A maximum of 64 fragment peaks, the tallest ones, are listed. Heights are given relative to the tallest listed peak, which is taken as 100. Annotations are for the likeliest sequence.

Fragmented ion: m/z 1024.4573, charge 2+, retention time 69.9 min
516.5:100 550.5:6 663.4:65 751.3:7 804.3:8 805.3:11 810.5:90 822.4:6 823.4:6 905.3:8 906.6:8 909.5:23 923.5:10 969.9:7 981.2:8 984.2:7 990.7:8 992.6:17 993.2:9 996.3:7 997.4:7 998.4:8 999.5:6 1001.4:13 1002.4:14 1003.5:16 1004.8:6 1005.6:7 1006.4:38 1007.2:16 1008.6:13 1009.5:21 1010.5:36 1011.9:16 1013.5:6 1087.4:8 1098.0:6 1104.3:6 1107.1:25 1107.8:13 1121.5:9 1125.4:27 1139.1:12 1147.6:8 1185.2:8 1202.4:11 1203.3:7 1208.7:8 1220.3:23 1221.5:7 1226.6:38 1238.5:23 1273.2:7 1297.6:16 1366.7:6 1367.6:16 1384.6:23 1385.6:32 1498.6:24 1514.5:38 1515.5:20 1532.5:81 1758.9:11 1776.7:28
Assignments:
516.5 y4
663.4 y5 +M(ox)
810.5 y6 +F
909.5 y7 +V
1010.5 y8 +T
1125.4 y9 +D
1226.6 y10 +T
1297.6 y11 +A
1384.6 y12 +S
1498.6 y13 +N
751.3 b7
822.4 b8 +A
1238.5 b12
1385.6 b13 +F
1532.5 b14 +M(ox)
1776.7 b16 +PF
992.6 y8-H2O
1208.7 y10-H2O
1366.7 y12-H2O
804.3 b8-H2O
805.3 b8-NH3
905.3 b9-H2O
1121.5 b11-H2O
1220.3 b12-H2O
1514.5 b14-H2O
1758.9 b16-H2O
923.5 y16 2+ or b9
1367.6 b13-H2O or y12-NH3
1515.5 b14-H2O iso1
Peptide: DSEAFNSATDTVFM(ox)PFPR (high, 99%)
Monoisotopic mass: 2046.8993 Da
Intensity explained: 68%
Neutral mass: 2046.900 Da

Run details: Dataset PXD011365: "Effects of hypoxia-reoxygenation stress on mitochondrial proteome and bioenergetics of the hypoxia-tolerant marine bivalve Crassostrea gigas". In terms of species, the sample is from Magallana gigas. The sample: material: gill mitochondria. The digest was prepared with trypsin. Fragmentation method: CID. Fragment tolerance: 0.5 m/z.